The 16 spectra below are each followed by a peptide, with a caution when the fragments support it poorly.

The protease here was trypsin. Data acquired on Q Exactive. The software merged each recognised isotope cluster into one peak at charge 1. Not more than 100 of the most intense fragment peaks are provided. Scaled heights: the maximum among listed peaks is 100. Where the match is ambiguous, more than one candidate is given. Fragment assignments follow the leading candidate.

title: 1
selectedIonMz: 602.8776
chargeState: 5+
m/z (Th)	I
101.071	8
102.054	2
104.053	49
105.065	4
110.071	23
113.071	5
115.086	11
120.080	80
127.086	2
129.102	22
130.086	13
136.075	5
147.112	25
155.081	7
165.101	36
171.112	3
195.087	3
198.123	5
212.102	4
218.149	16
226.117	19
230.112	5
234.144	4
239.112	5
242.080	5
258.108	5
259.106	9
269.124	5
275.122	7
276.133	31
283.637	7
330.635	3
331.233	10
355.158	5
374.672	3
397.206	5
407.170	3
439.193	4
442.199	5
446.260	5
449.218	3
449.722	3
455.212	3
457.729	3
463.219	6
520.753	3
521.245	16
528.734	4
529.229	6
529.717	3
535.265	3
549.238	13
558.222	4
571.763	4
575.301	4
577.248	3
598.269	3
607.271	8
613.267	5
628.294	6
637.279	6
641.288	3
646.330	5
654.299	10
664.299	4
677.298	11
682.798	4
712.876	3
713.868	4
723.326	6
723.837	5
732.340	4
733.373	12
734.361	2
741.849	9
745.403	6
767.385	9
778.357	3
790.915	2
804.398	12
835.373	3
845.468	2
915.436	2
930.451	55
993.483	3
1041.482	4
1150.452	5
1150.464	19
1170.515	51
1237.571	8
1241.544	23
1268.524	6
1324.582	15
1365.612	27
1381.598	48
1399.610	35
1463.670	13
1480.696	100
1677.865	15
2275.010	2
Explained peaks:
1480.70: y14
120.08: F immonium
1170.52: b10
104.05: M immonium
1381.60: b13-H2O
1399.61: b13
147.11: y1
110.07: H immonium
1241.54: b11
129.10: y1-H2O
226.12: int. PQ
218.15: y2
1324.58: b12-H2O
130.09: y1-NH3
549.24: int. PQEGH
1463.67: y14-NH3
733.37: y7
804.40: y8
677.30: int. PQEGHQ
331.23: y3
1237.57: y12-H2O
101.07: Q immonium
463.22: b8++
628.29: y12++
198.12: int. PQ-CO
646.33: y6
239.11: int. TH
446.26: y4
230.11: int. ATG
258.11: int. QE
355.16: int. PQE
212.10: int. ATG-H2O
732.34: y14-NH3++
575.30: y5
528.73: b9++
171.11: b2
577.25: b10-NH3++
195.09: int. GH
535.27: y10++
778.36: b7
457.73: y9-H2O++
102.05: E immonium
915.44: y9-NH3
Potential peptides:
* IGMTHTHFMNATGMPQEGHQASAEDLAK, probability 0.99
Mods: none | Explained intensity: 61%

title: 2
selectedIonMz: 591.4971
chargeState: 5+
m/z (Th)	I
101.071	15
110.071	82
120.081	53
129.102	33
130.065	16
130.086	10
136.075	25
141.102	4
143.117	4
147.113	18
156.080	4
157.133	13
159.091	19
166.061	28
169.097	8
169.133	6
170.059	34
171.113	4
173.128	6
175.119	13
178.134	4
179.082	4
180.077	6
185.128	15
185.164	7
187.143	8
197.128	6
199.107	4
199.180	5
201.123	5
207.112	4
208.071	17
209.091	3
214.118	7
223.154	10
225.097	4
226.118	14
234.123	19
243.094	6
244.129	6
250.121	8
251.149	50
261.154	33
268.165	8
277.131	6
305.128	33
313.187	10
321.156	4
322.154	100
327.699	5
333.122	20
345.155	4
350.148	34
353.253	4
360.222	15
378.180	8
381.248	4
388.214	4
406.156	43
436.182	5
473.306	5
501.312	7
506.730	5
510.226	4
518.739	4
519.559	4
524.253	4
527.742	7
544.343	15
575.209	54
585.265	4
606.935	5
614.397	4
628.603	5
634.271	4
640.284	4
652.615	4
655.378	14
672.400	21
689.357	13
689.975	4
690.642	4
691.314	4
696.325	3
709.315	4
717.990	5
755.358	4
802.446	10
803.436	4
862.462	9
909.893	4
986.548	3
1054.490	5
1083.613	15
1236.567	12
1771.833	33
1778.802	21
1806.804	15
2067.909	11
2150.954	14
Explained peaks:
110.07: H immonium
120.08: F immonium
251.15: b2
129.10: y1-H2O
261.15: y2
672.40: y6
1778.80: a15
147.11: y1
101.07: Q immonium
1806.80: b15
544.34: y5
360.22: y3
655.38: y6-NH3
2150.95: b18-H2O
2067.91: b17
223.15: a2
130.09: y1-NH3
313.19: int. IQA
378.18: b6++
244.13: y2-NH3
473.31: y4
1054.49: b9
689.98: b17+++
755.36: b6
Potential peptides:
* IHHTEHLADSHLMM(ox)HFNTIQALVNK, probability 0.55
* IHHTEHLADSHLM(ox)MHFNTIQALVNK, probability 0.45

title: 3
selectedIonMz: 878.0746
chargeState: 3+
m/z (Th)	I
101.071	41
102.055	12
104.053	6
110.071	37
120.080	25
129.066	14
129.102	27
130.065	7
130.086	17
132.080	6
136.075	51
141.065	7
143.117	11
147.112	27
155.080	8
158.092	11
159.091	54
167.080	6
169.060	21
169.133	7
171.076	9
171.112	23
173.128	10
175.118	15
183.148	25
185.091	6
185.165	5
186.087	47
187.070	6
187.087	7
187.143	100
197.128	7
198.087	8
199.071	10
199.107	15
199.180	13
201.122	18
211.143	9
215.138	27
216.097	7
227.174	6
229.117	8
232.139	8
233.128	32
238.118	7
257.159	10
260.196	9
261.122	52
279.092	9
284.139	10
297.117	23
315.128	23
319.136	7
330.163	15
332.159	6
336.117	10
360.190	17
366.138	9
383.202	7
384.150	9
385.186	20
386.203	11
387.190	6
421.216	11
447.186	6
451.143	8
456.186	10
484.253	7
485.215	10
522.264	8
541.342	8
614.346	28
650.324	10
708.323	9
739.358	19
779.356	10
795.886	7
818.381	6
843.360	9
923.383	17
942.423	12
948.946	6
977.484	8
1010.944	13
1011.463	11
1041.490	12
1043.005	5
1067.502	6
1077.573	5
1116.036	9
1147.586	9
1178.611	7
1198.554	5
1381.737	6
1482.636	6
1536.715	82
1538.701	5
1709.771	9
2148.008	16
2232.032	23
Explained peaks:
136.08: Y immonium
101.07: Q immonium
110.07: H immonium
147.11: y1
129.10: y1-H2O
120.08: F immonium
315.13: b3
297.12: b3-H2O
169.06: b2-H2O
130.09: y1-NH3
1010.94: y17++
942.42: b17++
102.06: a1
650.32: y5
1116.04: y19++
260.20: y2
384.15: b4-H2O
319.14: int. GNF
1067.50: y18++
104.05: M immonium
187.07: b2
1198.55: y10
Potential peptides:
* EGQSPIGYHEAHQMGNFVQMMLK, probability 0.90
Mods: none | Explained intensity: 26%

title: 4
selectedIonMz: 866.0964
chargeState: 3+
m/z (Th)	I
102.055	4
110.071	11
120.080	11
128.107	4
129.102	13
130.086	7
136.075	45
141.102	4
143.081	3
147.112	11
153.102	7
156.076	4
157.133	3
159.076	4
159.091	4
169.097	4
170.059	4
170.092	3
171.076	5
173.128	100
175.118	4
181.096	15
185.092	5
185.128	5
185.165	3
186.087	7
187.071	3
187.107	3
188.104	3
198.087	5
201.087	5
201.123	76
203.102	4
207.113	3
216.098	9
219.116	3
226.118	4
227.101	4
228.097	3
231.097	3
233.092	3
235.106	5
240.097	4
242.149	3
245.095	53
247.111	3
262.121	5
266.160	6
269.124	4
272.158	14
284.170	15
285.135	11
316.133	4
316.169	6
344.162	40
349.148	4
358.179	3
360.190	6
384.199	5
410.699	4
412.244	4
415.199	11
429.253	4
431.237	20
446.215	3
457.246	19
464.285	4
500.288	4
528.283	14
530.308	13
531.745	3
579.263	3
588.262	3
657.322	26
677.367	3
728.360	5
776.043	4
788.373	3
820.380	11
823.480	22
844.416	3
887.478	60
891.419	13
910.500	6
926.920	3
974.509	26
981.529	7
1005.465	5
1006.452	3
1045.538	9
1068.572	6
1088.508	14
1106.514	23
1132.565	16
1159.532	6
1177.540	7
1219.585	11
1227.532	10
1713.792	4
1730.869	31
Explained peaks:
173.13: a2
201.12: b2
887.48: y7
245.10: int. PM(ox)
136.08: Y immonium
344.16: int. PM(ox)V
657.32: int. PM(ox)VLAE
974.51: y8
823.48: y7-CH4SO
431.24: y3
457.25: int. PM(ox)VL
1132.57: y10
284.17: y2
528.28: int. PM(ox)VLA
272.16: b3
129.10: y1-H2O
530.31: y4
147.11: y1
415.20: int. APM(ox)V
285.14: int. FH
120.08: F immonium
110.07: H immonium
1045.54: y9
216.10: int. NT
130.09: y1-NH3
186.09: int. AN
1068.57: y10-CH4SO
360.19: int. M(ox)VL
266.16: y2-H2O
235.11: int. YA
384.20: int. VFH
185.09: int. SP
201.09: int. AE
198.09: int. NT-H2O
185.13: int. IA
141.10: int. AP-CO
159.08: int. SA
349.15: int. YAN
316.13: int. APM(ox)
169.10: int. AP
102.06: E immonium
157.13: int. IA-CO
358.18: int. PM(ox)I
247.11: int. M(ox)V
188.10: int. NT-CO
219.12: int. M(ox)V-CO
207.11: int. YA-CO
Potential peptides:
* SIAPM(ox)VLAEYANTSSASPM(ox)IVFHK, probability 0.90
Mods: oxidation on M5 and oxidation on M19 | Explained intensity: 71%

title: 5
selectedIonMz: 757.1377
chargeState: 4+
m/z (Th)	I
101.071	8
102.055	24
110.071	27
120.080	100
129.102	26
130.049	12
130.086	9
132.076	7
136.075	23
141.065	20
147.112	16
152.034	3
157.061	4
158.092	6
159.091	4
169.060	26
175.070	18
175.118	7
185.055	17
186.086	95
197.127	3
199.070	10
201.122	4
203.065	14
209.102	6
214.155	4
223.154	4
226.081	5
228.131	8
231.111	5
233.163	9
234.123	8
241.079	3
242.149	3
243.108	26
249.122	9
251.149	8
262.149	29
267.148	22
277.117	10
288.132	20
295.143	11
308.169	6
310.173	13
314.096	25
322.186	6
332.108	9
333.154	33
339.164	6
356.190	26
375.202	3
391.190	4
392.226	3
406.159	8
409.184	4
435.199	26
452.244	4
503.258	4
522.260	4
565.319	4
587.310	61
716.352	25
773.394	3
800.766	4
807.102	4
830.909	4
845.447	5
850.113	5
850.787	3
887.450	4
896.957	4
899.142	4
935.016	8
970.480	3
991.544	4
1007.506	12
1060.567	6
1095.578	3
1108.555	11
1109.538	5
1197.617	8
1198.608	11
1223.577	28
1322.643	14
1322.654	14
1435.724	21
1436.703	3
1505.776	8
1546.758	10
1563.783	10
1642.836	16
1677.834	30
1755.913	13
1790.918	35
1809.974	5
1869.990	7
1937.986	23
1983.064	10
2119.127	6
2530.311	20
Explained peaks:
120.08: F immonium
110.07: H immonium
129.10: y1-H2O
314.10: b3-H2O
102.06: E immonium
136.08: Y immonium
2530.31: y22-NH3
175.07: a2
185.06: b2-H2O
147.11: y1
1642.84: y14
203.07: b2
1755.91: y15
310.17: y2
1198.61: y10
130.09: y1-NH3
332.11: b3
1505.78: y13
406.16: int. EFE
935.02: y16++
308.17: int. VAH
2119.13: y18
322.19: int. AHL
452.24: y4
565.32: y5
991.54: y17++
970.48: y8-NH3
1095.58: y19++
Potential peptides:
* DSEFEEVAHLLIHGHLPNRHELAAYK, probability 0.90
Mods: none | Explained intensity: 33%

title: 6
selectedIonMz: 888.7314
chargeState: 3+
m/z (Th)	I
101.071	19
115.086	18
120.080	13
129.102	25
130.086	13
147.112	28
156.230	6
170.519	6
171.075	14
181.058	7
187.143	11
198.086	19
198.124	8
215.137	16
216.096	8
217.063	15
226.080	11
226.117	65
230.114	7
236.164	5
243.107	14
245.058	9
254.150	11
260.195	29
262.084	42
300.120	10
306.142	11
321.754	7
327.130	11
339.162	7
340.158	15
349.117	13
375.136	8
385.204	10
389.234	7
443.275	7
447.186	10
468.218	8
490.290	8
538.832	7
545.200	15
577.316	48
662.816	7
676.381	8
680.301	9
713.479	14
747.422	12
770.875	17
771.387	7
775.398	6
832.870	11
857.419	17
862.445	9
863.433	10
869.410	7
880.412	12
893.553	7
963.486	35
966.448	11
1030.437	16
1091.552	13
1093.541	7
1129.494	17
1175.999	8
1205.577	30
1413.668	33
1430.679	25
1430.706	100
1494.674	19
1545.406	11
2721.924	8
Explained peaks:
1430.71: y13
226.12: int. QP
577.32: y5
262.08: b2
963.49: y9
1413.67: y13-NH3
1205.58: y11
260.20: y2
147.11: y1
129.10: y1-H2O
198.09: b2-CH4SO
101.07: Q immonium
770.88: y14-H2O++
340.16: int. PQN
243.11: int. NQ
1091.55: y10
349.12: b3
130.09: y1-NH3
747.42: y7
245.06: b2-NH3
862.45: y8
676.38: y6
490.29: y4
198.12: int. QP-CO
468.22: int. QPQN
216.10: int. NT
230.11: int. TQ
389.23: y3
Potential peptides:
* M(ox)NSADNNQNTQPQNQTDAVSTELK, probability 0.99
Mods: oxidation on M1 | Explained intensity: 58%

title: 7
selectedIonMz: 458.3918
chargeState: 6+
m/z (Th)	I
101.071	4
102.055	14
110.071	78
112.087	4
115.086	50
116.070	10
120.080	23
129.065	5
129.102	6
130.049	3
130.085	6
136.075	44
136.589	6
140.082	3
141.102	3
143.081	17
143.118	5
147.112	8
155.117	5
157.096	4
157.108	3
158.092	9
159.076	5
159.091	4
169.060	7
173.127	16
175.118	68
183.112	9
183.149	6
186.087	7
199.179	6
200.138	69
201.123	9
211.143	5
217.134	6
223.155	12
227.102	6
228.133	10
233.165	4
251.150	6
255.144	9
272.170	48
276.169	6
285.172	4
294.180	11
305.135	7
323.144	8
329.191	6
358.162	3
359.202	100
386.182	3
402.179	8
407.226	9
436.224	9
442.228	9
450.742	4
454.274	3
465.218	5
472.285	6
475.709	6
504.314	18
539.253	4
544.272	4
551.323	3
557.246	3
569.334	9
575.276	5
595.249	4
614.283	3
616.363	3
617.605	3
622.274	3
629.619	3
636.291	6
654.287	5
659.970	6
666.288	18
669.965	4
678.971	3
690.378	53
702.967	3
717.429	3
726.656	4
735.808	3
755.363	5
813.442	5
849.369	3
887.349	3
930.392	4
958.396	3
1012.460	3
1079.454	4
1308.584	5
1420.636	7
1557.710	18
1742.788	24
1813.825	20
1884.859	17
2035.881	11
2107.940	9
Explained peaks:
359.20: y3
110.07: H immonium
175.12: y1
115.09: a2
272.17: y2
136.08: Y immonium
120.08: F immonium
1884.86: b17
143.08: b2
173.13: int. LS-CO
102.06: E immonium
223.16: int. HI-CO
228.13: y4-NH3++
183.11: int. LS-H2O
158.09: y1-NH3
201.12: int. LS
255.14: y2-NH3
569.33: y5
323.14: int. GQH
186.09: int. GQ
183.15: int. PL-CO
276.17: y5-H2O++
251.15: int. HI
227.10: int. EP
472.29: y4
136.59: y2++
129.07: int. AG
465.22: b5
211.14: int. PL
101.07: Q immonium
285.17: y5++
112.09: R-NH3 immonium
551.32: y5-H2O
358.16: int. IDE
454.27: y4-H2O
157.11: y1-H2O
Potential peptides:
* AAGQHIIDEFHAADRHDYEPLSPR, probability 0.90
Mods: none | Explained intensity: 55%

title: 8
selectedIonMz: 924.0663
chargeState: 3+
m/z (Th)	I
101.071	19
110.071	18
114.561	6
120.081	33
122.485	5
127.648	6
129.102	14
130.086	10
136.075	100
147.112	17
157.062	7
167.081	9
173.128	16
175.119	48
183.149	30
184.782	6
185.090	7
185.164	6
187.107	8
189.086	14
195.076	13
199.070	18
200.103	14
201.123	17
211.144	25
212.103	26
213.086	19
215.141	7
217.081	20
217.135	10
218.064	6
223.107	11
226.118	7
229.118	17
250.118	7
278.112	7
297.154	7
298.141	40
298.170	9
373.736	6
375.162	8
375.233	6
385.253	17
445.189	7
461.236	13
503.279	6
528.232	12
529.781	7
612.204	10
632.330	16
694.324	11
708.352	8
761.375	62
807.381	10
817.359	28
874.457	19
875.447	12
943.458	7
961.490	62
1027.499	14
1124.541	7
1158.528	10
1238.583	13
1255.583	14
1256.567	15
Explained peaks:
136.08: Y immonium
961.49: y8
761.38: y6
175.12: y1
298.14: b3-H2O
217.08: b2
101.07: Q immonium
874.46: y7
213.09: int. DP
199.07: b2-H2O
229.12: int. VE
201.12: int. TV
173.13: int. TV-CO
632.33: y5
189.09: a2
1238.58: y10
528.23: b5-H2O
807.38: y13++
278.11: int. YN
250.12: int. YN-CO
1124.54: y9
185.09: int. DP-CO
445.19: b4
375.23: y3
Potential peptides:
* DTVETMDSYDPDYNYSIEEQTVR, probability 0.90
Mods: none | Explained intensity: 53%

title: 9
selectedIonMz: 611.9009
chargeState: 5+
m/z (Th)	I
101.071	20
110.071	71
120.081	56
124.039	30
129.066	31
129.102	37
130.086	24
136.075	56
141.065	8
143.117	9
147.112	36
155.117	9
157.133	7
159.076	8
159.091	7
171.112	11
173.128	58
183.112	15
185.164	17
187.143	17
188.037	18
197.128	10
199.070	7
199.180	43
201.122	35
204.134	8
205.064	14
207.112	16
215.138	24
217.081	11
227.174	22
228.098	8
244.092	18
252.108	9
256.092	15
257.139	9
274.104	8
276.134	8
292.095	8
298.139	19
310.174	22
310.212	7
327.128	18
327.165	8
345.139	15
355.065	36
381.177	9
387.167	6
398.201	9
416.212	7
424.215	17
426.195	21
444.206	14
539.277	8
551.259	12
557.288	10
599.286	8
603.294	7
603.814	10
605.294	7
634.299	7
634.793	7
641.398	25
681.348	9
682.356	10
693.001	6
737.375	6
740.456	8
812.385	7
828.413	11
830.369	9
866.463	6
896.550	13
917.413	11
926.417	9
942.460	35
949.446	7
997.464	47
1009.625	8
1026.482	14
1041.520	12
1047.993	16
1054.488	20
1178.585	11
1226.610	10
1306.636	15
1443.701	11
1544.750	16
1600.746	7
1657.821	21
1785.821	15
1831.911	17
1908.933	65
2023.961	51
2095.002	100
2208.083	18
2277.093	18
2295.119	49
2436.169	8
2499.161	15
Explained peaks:
2095.00: y20
110.07: H immonium
1908.93: y18
173.13: int. TV-CO
120.08: F immonium
136.08: Y immonium
2023.96: y19
2295.12: y22
129.10: y1-H2O
147.11: y1
201.12: int. TV
942.46: y8
129.07: b2
215.14: int. LT
130.09: y1-NH3
310.17: y2
1657.82: y15
426.20: b5-H2O
101.07: a2
327.13: b4-H2O
2277.09: y22-H2O
244.09: b3
2208.08: y21
424.22: y3
187.14: int. LT-CO
1047.99: y20++
1544.75: y14
256.09: int. GDT-H2O
2499.16: y24
1306.64: y12
183.11: int. TV-H2O
345.14: b4
444.21: b5
205.06: int. GM(ox)
1041.52: y9
171.11: int. LG
217.08: int. DT
1178.59: y10
1443.70: y13
828.41: y7
557.29: b6
197.13: int. LT-H2O
143.12: int. LG-CO
830.37: b9-H2O
681.35: y6
252.11: int. GGH
292.10: int. GM(ox)S
274.10: int. GDT
539.28: b6-H2O
199.07: int. DT-H2O
416.21: a5
Potential peptides:
* AGDTVLGM(ox)SLADGGHLTHGAHVNFSGINYK, probability 0.99
Mods: oxidation on M8 | Explained intensity: 66%

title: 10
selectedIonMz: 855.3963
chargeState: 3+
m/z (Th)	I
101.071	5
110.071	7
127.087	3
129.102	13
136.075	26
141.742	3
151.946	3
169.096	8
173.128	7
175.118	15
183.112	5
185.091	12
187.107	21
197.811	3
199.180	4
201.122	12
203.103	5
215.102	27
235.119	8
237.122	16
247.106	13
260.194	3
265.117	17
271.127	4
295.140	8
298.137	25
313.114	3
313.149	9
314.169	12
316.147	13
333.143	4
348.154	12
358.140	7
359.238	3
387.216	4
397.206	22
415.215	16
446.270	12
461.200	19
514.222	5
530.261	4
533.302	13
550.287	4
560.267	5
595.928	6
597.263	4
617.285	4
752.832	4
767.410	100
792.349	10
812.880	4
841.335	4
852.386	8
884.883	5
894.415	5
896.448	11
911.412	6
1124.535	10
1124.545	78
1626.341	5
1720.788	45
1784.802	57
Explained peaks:
767.41: y7
1124.55: y10
1784.80: y16
1720.79: y16-CH4SO
215.10: b2
136.08: Y immonium
298.14: int. DVT-H2O
397.21: b4-H2O
187.11: a2
265.12: int. TY
415.22: b4
237.12: int. TY-CO
175.12: y1
316.15: int. DVT
533.30: y5
247.11: int. TY-H2O
314.17: b3
446.27: y4
201.12: int. VT
185.09: int. PS
896.45: y8
792.35: y14-NH3++
313.15: int. PSQ
295.14: int. PSQ-H2O
235.12: int. PH
110.07: H immonium
173.13: int. VT-CO
358.14: int. PME
514.22: int. PSQSN
560.27: b5-H2O
183.11: int. VT-H2O
101.07: Q immonium
203.10: int. TT
359.24: y3
Potential peptides:
* VDVTYTTPSQSNM(ox)PMEPHSSLAR, probability 0.99
Mods: oxidation on M13 | Explained intensity: 80%

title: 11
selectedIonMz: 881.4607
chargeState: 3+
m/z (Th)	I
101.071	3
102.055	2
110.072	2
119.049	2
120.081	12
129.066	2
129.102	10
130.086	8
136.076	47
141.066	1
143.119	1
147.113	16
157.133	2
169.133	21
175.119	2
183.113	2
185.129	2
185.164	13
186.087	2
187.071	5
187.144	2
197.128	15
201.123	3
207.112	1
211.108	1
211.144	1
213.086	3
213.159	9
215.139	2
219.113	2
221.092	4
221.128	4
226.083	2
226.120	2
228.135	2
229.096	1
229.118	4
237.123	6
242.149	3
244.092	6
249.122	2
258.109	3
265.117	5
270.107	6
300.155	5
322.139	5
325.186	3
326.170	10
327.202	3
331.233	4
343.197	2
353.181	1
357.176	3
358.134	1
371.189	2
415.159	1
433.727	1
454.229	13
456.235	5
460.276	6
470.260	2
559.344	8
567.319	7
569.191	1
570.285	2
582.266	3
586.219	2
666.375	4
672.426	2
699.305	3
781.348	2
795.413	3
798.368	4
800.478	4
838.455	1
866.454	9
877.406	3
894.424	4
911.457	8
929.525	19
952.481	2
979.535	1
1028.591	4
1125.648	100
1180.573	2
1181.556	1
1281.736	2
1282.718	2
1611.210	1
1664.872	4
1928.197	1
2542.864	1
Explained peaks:
1125.65: y10
136.08: Y immonium
169.13: int. VP-CO
929.53: y8
147.11: y1
197.13: int. VP
454.23: int. PVEQ
185.16: a2
326.17: int. PVE
129.10: y1-H2O
213.16: b2
866.45: y16++
130.09: y1-NH3
911.46: b9
559.34: y5
244.09: int. NE
460.28: y4
237.12: int. TY-CO
300.16: int. IGE
187.07: int. GE
322.14: int. TYG
265.12: int. TY
894.42: b9-NH3
800.48: y7
229.12: int. VE
331.23: y3
1028.59: y9
666.38: int. PVEQIV
798.37: b8
221.09: int. YG
258.11: int. EQ
327.20: b3
242.15: int. QI
201.12: int. VE-CO
101.07: Q immonium
357.18: int. INE
672.43: y6
570.29: b5
157.13: int. AI-CO
781.35: b8-NH3
102.06: E immonium
228.14: int. IN
226.08: int. NE-H2O
185.13: int. AI
470.26: int. VEQI
371.19: int. EQI
1281.74: y12
358.13: int. NEN
353.18: int. EQI-H2O
211.11: int. VE-H2O
415.16: int. NENG
Potential peptides:
* VINENGGNIGETYGVPVEQIVEAIK, probability 0.99
Mods: none | Explained intensity: 81%

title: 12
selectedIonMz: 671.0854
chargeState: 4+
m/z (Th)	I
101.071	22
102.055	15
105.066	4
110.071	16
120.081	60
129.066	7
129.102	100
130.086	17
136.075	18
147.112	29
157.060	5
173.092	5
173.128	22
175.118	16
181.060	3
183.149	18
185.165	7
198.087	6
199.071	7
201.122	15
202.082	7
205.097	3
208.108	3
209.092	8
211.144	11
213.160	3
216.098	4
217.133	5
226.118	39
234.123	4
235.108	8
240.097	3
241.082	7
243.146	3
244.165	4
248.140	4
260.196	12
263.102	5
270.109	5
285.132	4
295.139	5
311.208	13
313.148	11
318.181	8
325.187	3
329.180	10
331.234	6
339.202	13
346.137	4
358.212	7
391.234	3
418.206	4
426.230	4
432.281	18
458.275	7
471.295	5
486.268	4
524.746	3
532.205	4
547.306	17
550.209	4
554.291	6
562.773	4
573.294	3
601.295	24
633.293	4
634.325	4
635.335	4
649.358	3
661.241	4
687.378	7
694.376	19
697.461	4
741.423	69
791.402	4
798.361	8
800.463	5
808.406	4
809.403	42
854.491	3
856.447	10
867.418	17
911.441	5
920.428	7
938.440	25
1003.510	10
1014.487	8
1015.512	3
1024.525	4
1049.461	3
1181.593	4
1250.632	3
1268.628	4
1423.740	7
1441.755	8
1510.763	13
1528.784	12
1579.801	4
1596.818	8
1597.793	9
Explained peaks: nothing assigned
Potential peptides: none found

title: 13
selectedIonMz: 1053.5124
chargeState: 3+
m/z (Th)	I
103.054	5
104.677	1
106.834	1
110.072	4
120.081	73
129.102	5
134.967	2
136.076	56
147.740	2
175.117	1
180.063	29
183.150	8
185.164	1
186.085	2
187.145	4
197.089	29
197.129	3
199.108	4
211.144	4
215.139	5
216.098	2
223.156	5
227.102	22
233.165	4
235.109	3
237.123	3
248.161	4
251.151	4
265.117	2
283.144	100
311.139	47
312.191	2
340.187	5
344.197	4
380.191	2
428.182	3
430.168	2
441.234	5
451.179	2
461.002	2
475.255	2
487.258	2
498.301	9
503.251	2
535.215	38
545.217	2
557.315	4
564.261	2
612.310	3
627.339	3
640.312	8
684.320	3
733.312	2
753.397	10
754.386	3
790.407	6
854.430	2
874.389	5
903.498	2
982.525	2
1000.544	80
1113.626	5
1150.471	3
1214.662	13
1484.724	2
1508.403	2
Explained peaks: nothing assigned
Potential peptides: no reliable match

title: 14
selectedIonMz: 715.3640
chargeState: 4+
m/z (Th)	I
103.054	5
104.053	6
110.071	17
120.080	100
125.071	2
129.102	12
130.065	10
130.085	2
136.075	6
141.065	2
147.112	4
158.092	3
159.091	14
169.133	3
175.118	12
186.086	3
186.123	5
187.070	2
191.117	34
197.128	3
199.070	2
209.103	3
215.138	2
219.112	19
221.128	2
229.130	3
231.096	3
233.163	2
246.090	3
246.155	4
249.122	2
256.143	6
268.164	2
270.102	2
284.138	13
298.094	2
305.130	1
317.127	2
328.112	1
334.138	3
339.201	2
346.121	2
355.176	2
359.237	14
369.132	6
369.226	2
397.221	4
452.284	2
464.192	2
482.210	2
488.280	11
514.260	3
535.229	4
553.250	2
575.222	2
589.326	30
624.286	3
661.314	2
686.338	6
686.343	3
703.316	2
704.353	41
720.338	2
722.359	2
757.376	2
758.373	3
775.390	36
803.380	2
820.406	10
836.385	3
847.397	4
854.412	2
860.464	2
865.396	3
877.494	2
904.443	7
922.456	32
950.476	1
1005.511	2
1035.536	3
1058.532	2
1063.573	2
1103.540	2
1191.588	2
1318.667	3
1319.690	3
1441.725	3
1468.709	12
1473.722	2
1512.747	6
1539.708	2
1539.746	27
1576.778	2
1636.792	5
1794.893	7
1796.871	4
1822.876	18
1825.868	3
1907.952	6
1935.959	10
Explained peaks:
120.08: F immonium
704.35: y6
775.39: y7
191.12: a2
922.46: y8
589.33: y5
1539.75: b15
219.11: b2
1822.88: b17
110.07: H immonium
359.24: y3
159.09: W immonium
284.14: int. PW
1468.71: b14
175.12: y1
488.28: y4
1935.96: b18
904.44: y8-H2O
1794.89: a17
104.05: M immonium
256.14: int. PW-CO
369.13: int. C(cam)HA
186.12: int. GK
1636.79: b16
535.23: b5
246.16: y2
397.22: int. PWI
246.09: int. MN
1035.54: y9
197.13: int. PV
186.09: int. NA
209.10: int. HA
686.34: y6-H2O
1318.67: y11
334.14: int. FAD
158.09: y1-NH3
231.10: int. TE
169.13: int. PV-CO
229.13: y2-NH3
298.09: int. C(cam)H
339.20: int. PVAA
268.16: int. PVA
270.10: int. C(cam)H-CO
1058.53: b11
317.13: int. MNA
757.38: y7-H2O
464.19: b4
346.12: int. DTE
187.07: int. AD
575.22: b6-NH3
355.18: int. APW
720.34: b7
452.28: int. PVAAI
703.32: b7-NH3
328.11: int. DTE-H2O
Potential peptides:
* AFMNAGKPVAAIC(cam)HAPWIFADTEIAR with an M+1 precursor, probability 0.90
Mods: carbamidomethylation on C13 | Explained intensity: 79%

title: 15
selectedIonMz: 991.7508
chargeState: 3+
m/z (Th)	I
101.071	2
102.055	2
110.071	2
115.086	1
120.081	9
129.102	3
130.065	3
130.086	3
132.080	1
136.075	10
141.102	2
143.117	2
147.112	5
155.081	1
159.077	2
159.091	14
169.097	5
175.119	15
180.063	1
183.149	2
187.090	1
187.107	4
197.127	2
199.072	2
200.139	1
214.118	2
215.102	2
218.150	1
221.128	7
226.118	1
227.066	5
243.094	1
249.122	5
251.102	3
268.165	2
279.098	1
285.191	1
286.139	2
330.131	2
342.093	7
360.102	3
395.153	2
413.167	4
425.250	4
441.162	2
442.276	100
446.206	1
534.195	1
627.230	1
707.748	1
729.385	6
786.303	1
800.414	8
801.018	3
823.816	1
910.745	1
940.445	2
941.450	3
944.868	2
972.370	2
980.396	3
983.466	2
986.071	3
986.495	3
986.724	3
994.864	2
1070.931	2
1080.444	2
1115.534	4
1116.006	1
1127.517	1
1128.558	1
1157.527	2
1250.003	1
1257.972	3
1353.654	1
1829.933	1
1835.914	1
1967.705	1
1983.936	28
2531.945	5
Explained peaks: nothing assigned
Potential peptides: no peptide assigned

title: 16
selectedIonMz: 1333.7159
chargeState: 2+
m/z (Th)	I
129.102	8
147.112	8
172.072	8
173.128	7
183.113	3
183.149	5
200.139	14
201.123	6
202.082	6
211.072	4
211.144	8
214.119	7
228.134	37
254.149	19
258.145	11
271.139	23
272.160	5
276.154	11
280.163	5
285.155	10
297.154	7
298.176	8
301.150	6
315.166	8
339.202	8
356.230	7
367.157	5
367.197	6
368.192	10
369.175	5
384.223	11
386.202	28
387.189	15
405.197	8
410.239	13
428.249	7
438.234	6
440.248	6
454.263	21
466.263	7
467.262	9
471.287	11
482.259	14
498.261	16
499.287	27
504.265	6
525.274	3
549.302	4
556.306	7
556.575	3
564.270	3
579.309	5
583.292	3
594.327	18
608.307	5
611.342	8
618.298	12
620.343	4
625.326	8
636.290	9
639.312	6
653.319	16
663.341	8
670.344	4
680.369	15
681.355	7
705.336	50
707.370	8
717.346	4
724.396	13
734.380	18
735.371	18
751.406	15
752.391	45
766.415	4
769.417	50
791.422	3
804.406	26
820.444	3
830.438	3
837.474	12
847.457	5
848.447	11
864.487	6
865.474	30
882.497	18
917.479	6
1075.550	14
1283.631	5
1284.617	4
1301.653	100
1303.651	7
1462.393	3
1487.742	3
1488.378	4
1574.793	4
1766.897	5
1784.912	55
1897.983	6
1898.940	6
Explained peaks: nothing assigned
Potential peptides: no confident match